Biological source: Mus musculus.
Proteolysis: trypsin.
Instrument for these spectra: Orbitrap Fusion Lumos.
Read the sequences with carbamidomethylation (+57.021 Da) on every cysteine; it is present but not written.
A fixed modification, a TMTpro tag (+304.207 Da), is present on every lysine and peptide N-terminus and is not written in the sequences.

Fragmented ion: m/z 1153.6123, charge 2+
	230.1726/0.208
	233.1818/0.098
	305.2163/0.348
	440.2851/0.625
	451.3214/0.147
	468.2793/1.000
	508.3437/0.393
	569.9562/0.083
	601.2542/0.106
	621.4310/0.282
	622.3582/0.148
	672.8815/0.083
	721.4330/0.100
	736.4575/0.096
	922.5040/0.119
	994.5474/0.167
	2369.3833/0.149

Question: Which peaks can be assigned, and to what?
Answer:
451.3214	y1
508.3437	y2
621.4310	y3
736.4575	y4
994.5474	y6
468.2793	b1
622.3582	b3
721.4330	b4
922.5040	b6
440.2851	a1
305.2163	intact tag

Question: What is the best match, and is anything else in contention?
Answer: YPGVSNYQVEEDIGK (confidence 99%)

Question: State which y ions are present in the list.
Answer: y1, y2, y3, y4 and y6.

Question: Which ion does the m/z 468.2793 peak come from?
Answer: At m/z 468.2793 the ion is b1, which denotes the first residue (Y), charge 1+.

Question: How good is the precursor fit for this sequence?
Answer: Error +0.6 ppm vs. calculated m/z 1153.6116.